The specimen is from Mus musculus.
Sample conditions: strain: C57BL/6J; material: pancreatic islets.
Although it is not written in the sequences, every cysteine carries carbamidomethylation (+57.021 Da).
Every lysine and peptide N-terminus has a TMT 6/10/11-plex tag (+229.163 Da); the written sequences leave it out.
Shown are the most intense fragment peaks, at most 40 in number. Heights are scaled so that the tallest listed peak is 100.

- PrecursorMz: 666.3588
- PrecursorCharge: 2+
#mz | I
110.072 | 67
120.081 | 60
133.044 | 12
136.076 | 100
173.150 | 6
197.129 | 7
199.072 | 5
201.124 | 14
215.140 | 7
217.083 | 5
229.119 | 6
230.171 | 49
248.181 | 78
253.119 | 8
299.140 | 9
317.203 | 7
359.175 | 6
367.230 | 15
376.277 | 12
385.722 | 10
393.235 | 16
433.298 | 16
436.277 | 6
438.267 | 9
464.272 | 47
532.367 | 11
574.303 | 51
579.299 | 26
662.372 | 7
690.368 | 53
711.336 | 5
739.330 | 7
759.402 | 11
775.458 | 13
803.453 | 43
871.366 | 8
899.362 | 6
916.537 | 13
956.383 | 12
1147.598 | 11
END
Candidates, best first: {"SFDT(+79.97)PVK": 0.80}
Measured neutral mass: 1330.703 Da
Peak identities:
| m/z | ion |
|---|---|
| 376.28 | y1+ |
| 317.20 | b1+ |
| 464.27 | b2+ |
| 579.30 | b3+ |
| 385.72 | y5-H3PO4++ |
| 759.40 | b5-H3PO4+ |
| 436.28 | a2+ |
| 120.08 | Imm-F |
| 230.17 | cleaved tag |